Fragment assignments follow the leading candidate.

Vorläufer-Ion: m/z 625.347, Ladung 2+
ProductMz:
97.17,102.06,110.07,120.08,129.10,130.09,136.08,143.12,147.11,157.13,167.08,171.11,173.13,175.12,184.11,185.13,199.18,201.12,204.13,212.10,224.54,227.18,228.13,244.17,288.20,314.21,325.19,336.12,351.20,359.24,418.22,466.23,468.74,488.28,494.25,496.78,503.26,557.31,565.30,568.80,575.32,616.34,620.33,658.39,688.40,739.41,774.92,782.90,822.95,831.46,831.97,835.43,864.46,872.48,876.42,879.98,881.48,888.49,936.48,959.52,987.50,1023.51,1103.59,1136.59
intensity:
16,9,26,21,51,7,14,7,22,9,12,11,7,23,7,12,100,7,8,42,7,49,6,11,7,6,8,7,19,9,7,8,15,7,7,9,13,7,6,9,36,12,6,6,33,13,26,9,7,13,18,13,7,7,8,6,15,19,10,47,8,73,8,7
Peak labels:
mz,ion
175.12,y1 +R
288.20,y2 +I
359.24,y3 +A
488.28,y4 +E
575.32,y5 +S
688.40,y6 +L
835.43,y7 +M(ox)
418.22,y7 2+
936.48,y8 +T
468.74,y8 2+
1023.51,y9 +S
1136.59,y10 +L
568.80,y10 2+
227.18,b2 +IL
314.21,b3 +S
557.31,y5-H2O
872.48,y8-CH4SO
959.52,y9-CH4SO
503.26,y9-H2O 2+
199.18,a2
616.34,p-H2O 2+
157.13,internal-AI-CO
173.13,internal-LS-CO
185.13,internal-AI
201.12,internal-LS
336.12,internal-STM(ox)
102.06,imm E
Assignment: ILSTM(ox)LSEAIR, probability 99%
Mods: oxidation on M5
Formula: C53H96N14O18S
Calculated mass: 1248.6748 Da
Matched intensity: 52%
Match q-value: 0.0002
Protein: Trifunctional enzyme subunit alpha, mitochondrial (Mtpalpha, Q9V397)
Location: 562-572
Taxon: Drosophila melanogaster
Precursor neutral mass: 1248.679 Da

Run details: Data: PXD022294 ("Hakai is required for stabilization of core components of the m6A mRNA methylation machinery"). Species sampled: Drosophila melanogaster. Experimental condition: strain: S2R+; material: cells; genotype: control knockdown (lacZ dsRNA). The proteins underwent trypsin digestion. Run on Q Exactive Plus, fragmented with HCD.